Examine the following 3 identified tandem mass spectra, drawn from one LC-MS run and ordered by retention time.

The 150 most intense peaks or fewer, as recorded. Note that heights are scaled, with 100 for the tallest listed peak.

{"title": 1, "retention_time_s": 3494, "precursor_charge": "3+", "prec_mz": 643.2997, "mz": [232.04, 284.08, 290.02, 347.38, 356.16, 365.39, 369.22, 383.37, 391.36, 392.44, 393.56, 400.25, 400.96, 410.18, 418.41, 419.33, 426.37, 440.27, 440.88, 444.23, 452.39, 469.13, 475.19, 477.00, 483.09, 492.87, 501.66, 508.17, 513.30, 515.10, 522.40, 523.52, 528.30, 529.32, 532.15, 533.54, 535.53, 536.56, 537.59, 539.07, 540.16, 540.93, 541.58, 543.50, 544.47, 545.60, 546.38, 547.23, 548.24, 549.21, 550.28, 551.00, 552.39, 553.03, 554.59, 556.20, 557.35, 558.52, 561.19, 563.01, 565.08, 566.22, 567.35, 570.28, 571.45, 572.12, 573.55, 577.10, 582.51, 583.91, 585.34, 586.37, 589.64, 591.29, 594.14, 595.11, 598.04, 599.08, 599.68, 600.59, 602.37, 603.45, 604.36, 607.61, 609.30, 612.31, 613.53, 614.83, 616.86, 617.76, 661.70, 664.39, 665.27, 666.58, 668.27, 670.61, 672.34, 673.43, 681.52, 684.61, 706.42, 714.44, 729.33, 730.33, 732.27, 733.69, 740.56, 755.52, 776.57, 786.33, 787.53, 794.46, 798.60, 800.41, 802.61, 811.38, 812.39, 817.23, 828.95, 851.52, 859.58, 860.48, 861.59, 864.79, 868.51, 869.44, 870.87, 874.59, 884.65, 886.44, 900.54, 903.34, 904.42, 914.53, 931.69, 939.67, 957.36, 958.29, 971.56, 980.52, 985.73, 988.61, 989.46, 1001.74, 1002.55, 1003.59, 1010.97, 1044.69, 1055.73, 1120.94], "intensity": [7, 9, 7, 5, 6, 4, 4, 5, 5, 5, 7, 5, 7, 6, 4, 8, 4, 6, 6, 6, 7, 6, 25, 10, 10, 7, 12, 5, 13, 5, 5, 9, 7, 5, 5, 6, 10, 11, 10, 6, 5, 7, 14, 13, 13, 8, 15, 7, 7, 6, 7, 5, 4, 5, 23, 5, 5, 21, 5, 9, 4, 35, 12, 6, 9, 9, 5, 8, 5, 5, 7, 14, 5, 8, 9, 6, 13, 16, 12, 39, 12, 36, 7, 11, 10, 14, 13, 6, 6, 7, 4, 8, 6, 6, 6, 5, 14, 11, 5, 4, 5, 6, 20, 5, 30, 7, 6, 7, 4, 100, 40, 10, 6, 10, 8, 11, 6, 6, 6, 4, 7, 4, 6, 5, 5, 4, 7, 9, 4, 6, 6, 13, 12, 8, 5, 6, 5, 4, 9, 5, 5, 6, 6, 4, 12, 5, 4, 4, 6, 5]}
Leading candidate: VGRETEQNGK[Carbamyl]GYFEDR (prob. 90%)
Peak identities:
* 786.33 = y6
* 787.53 = y6+i
* 600.59 = b11²⁺
* 566.22 = y4
* 729.33 = y5
* 672.34 = b6
* 567.35 = y4+i
* 800.41 = b7
* 563.01 = b10-H2O²⁺
* 572.12 = b10²⁺
* 971.56 = b9
* 419.33 = y3
* 914.53 = b8
* 730.33 = y5+i
* 957.36 = y7

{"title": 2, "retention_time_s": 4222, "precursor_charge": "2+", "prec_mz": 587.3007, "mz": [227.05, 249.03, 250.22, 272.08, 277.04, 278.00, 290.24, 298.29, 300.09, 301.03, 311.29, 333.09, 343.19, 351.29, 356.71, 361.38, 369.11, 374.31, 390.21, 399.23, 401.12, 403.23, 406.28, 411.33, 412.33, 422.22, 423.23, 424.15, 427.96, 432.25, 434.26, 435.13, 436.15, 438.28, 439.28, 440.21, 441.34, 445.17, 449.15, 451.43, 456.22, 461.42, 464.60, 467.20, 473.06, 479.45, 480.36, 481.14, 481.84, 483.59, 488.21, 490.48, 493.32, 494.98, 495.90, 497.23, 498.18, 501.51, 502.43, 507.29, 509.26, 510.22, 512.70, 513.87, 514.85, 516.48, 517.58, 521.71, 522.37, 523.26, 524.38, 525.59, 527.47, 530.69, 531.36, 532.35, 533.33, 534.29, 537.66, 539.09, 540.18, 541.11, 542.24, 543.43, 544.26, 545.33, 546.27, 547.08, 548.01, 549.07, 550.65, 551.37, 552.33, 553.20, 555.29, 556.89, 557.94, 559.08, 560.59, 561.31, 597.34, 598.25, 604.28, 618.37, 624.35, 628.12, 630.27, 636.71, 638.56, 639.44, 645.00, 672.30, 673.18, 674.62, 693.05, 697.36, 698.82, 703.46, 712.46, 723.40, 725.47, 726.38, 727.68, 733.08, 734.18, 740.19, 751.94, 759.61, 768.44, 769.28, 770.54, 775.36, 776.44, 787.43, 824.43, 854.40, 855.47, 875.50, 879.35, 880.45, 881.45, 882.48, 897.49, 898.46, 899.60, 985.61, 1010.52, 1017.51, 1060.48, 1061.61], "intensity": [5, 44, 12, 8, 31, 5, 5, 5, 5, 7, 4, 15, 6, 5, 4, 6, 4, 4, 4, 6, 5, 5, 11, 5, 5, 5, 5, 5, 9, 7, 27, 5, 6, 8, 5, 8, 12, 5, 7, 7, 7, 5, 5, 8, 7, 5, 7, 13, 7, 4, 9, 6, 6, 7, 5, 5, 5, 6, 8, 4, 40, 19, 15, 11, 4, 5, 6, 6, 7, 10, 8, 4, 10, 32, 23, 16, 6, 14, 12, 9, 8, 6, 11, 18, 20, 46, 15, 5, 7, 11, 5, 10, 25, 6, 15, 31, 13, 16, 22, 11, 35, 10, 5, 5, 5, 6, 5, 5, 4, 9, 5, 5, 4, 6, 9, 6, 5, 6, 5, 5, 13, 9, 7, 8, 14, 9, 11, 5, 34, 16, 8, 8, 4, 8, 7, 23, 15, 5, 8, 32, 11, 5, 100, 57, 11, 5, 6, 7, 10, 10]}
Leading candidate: IYEK[Carbamyl]YTWK (prob. 90%)
Peak identities:
* 897.49 = y6
* 898.46 = y6+i
* 597.34 = y4
* 768.44 = y5
* 880.45 = y6-NH3
* 530.69 = y7²⁺
* 277.04 = b2
* 434.26 = y3
* 769.28 = y5+i
* 333.09 = y2
* 881.45 = y6-NH3+i
* 406.28 = b3
* 1060.48 = y7
* 598.25 = y4+i
* 824.43 = b6-NH3
* 1010.52 = b7-NH3
* 723.40 = b5-NH3
* 435.13 = y3+i

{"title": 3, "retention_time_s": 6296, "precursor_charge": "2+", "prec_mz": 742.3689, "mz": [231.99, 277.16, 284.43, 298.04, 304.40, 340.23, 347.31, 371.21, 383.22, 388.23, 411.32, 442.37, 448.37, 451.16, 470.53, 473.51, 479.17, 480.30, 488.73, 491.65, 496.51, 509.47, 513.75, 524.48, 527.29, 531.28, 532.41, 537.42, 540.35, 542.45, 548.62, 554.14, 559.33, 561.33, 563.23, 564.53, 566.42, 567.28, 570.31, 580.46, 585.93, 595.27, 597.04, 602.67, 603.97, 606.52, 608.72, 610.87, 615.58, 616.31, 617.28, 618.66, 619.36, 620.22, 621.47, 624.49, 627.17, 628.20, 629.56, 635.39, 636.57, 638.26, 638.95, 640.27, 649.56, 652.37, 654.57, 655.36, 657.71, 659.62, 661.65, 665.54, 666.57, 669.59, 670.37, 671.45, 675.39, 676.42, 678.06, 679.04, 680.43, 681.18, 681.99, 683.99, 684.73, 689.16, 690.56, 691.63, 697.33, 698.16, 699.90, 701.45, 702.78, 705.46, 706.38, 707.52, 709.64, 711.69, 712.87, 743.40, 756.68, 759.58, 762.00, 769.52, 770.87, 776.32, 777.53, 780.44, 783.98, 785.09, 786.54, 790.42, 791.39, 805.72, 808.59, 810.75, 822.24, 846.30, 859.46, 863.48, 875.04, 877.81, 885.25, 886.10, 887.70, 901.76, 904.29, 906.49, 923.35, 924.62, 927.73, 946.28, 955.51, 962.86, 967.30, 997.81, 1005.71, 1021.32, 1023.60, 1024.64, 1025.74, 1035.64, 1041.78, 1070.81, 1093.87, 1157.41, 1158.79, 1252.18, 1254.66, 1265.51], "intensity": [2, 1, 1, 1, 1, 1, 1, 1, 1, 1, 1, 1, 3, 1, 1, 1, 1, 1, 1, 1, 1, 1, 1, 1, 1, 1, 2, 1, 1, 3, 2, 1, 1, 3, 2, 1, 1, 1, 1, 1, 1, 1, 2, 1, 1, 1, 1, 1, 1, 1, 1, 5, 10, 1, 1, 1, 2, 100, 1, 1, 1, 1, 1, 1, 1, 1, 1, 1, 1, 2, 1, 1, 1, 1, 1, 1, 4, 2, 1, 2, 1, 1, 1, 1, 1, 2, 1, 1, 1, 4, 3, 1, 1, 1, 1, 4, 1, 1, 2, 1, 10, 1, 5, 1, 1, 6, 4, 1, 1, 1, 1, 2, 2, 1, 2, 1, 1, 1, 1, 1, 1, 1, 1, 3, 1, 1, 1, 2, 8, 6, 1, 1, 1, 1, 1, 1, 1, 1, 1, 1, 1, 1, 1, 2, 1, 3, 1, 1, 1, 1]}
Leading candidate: DLPSFFTNLTDGR with an M+1 precursor (prob. 99%)
Peak identities:
* 628.20 = y11²⁺
* 923.35 = y8
* 776.32 = y7
* 707.52 = b6
* 675.39 = y6
* 448.37 = y4
* 542.45 = b5-H2O
* 561.33 = y5
* 1157.41 = y10
* 790.42 = b7-H2O
* 532.41 = a5
* 906.49 = y8-NH3
* 791.39 = b7-H2O+i

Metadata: Species in the dataset: Triticum aestivum and [Pennisetum] glaucum subsp. monodii. Comparative physiological and proteomic study of drought stress responses in drought-tolerant and susceptible genotypes of pearl millet (843-22B, ICTP8203) and wheat (White Fife, TRI 5630). Roots, leaves and seeds were collected from well-watered control and drought-stressed plants with four biological replicates per condition to define stay-green and senescence proteome signatures. Sample conditions: extract: total protein, SDS-PAGE pre-fractionated, in-gel tryptic digest. The digest was prepared with trypsin. The instrument was LTQ Orbitrap Elite, and the fragmentation method was CID. Fragments were measured at unit resolution, so match them within 0.5 m/z.